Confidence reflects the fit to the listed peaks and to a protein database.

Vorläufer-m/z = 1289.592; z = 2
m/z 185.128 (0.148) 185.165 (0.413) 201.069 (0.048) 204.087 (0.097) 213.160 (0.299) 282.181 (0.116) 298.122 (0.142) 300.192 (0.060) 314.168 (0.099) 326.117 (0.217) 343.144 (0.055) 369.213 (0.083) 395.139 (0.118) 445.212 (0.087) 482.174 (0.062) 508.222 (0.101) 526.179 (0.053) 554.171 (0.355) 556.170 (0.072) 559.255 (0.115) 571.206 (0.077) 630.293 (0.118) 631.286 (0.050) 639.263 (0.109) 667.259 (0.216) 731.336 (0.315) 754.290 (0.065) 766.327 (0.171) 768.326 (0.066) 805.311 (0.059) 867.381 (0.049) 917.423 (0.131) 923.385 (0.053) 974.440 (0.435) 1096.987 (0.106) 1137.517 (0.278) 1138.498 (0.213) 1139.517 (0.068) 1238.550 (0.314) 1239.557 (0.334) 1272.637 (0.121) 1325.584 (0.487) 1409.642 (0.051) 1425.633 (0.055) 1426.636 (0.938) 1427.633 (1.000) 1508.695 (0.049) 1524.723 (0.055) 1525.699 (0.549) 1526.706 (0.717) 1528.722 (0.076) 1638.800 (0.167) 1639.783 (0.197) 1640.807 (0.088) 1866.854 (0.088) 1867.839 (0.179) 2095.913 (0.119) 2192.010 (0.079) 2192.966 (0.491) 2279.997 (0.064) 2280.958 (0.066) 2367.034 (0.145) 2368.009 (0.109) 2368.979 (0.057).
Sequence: LVSSPC[+125.0477]C[+125.0477]IVTSTYGWTANMER[+10.0083]
Confidence: 0.90
Close rivals: none in contention
Protein's organism: Homo sapiens
Fragment ions:
y(1)	185.128
a(2)	185.165
b(2)	213.160
b(3)-H2O	282.181
PC[+125.0477]-CO internal	298.122
b(3)	300.192
y(2)	314.168
PC[+125.0477] internal	326.117
b(4)-H2O	369.213
y(3)	445.212
TYGW internal	508.222
y(4)	559.255
y(5)	630.293
PC[+125.0477]C[+125.0477]I internal	667.259
y(6)	731.336
PC[+125.0477]C[+125.0477]IV internal	766.327
PC[+125.0477]C[+125.0477]IVT internal	867.381
y(7)	917.423
y(8)	974.440
y(9)	1137.517
y(10)	1238.550
y(10) iso1	1239.557
y(11)	1325.584
y(12)	1426.636
y(12) iso1	1427.633
y(13)-NH3	1508.695
y(13)	1525.699
y(13) iso1	1526.706
y(14)	1638.800
y(15)	1866.854

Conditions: Sample organism: Homo sapiens. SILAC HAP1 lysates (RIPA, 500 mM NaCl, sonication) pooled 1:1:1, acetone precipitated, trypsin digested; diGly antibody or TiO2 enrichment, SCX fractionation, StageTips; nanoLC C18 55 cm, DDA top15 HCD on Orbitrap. Proteolytic enzyme: trypsin. MS2 spectra: HCD, acquired on Q Exactive Plus.